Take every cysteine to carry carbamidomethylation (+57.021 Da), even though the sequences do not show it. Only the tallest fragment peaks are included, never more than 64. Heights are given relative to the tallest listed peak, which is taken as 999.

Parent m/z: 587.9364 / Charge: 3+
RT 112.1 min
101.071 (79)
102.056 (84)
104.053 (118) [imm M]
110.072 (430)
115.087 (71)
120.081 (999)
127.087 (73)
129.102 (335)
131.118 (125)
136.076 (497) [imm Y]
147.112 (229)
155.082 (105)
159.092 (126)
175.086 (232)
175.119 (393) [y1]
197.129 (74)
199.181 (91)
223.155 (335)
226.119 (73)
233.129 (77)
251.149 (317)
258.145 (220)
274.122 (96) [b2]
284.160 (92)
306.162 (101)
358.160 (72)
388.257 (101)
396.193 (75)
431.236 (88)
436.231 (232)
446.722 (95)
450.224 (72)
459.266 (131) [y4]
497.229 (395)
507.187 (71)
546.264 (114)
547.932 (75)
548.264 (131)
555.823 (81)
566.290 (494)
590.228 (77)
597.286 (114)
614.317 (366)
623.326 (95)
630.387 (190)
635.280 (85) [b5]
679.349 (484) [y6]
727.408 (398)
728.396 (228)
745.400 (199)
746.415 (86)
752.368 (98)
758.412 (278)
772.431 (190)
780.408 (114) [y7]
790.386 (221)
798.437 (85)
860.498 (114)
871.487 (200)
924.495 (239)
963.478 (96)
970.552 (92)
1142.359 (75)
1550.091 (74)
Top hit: LCTPYMDTTGYGNLR
Match confidence: 90%
Other possibilities: none close
Molecular formula: C75H116N20O25S2
Matched intensity: 16%
Cleavages seen: 6 of 14
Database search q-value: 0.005
Order taken from the database: L1-C2, T3-Y5, M6-T8, G10-Y11, G12-L14
Another precursor seems to contribute: KELENLAAM(ox)DLELQK [z=3] - 147.112 y1; 258.145 b2; 388.257 y3; 614.317 b5; 798.437 b7; 963.478 y8

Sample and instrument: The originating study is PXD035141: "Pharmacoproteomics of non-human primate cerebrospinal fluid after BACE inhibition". Sample organism: Macaca mulatta. Recorded for this sample: material: cerebrospinal fluid. The proteins underwent trypsin digestion. Fragmentation by HCD; spectra measured on Q Exactive.